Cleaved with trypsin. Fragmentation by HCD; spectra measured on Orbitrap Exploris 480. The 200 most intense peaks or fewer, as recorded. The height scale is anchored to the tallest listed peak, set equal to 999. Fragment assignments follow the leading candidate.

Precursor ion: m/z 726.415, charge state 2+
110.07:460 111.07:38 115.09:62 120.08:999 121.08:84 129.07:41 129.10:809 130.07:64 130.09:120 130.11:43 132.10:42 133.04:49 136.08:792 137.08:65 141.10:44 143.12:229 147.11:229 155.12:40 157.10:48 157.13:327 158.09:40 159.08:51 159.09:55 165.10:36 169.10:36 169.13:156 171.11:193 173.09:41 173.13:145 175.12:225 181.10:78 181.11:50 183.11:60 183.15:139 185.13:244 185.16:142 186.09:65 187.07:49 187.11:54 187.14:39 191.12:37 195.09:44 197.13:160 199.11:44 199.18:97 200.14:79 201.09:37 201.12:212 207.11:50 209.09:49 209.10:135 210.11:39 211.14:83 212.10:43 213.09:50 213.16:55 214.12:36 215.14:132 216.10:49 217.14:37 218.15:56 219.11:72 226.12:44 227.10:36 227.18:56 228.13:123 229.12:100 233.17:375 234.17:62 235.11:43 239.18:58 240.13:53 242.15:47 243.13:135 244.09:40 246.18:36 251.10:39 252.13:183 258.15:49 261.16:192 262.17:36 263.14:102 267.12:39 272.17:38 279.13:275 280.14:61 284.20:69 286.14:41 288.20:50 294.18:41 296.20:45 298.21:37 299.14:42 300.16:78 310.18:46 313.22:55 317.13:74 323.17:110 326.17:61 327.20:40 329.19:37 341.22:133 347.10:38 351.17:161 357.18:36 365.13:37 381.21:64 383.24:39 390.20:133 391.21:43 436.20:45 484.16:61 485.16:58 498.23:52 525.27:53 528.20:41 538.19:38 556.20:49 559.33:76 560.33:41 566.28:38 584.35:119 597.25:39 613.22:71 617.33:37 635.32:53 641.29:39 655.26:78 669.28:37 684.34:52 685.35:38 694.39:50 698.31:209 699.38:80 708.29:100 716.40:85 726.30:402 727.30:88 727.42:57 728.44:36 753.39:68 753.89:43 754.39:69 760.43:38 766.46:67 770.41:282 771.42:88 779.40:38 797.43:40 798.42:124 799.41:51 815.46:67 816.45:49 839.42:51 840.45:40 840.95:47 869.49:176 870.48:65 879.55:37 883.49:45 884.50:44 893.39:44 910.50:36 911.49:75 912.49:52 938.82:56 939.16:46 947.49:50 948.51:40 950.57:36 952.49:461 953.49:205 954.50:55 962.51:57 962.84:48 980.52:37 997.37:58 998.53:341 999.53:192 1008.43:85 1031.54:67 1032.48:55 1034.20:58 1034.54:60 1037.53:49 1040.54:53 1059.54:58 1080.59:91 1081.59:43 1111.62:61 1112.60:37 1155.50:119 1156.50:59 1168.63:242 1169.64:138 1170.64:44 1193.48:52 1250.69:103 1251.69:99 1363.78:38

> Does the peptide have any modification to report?
No modifications to list.

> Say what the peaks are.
[(175.12, "y1"), (272.17, "y2"), (329.19, "y3"), (584.35, "y6"), (699.38, "y7"), (770.41, "y8"), (869.49, "y9"), (998.53, "y10"), (1111.62, "y11"), (1168.63, "y12"), (171.11, "b2"), (284.20, "b3"), (341.22, "b4"), (158.09, "y1-NH3"), (753.39, "y8-NH3"), (980.52, "y10-H2O"), (143.12, "a2"), (313.22, "a4"), (771.42, "y8 iso1"), (999.53, "y10 iso1"), (1169.64, "y12 iso1"), (1170.64, "y12 iso2")]

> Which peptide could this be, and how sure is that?
GLIGIEVADAIAGPR [very strong, 99%]

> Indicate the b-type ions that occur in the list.
b2, b3 and b4.

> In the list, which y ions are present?
y1, y2, y3, y6, y7, y8, y9, y10, y11 and y12.